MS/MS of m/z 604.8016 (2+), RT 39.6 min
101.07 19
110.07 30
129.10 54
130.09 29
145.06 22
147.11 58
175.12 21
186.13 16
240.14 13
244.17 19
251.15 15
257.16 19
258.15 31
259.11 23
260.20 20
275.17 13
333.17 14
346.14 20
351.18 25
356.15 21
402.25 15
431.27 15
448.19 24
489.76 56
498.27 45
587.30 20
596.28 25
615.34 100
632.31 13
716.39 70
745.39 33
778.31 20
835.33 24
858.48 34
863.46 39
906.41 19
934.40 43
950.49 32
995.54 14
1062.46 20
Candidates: {"SGNSFTPEELK": "99%"}
Mods: none | Precursor mass error: +13.7 ppm | Backbone bonds with an ion: 7 of 10 | Protein: dextransucrase (KIJ07_01180, A0ABS7V231) | Residues: 648-658 | Taxon: Leuconostoc gelidum | Order taken from the database: S1-G2, P7-E9
Fragment matches: {"y(1) +K": 147.11, "y(2) +L": 260.20, "y(5) +PEE": 615.34, "y(6) +T": 716.39, "y(7) +F": 863.46, "y(8) +S": 950.49, "b(2) +SG": 145.06, "b(3) +N": 259.11, "b(4) +S": 346.14, "y(1)-H2O": 129.10, "y(1)-NH3": 130.09, "parent-NH3++": 596.28, "int. PEE": 356.15}

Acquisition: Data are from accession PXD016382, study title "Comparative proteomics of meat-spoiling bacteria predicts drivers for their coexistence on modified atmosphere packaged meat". Recorded for this sample: material: bacterial cells; medium: meat simulation medium; time: exponential growth phase. Proteins were subjected to digestion with trypsin. The fragmentation method was HCD, and the measurements were made on Q Exactive HF-X.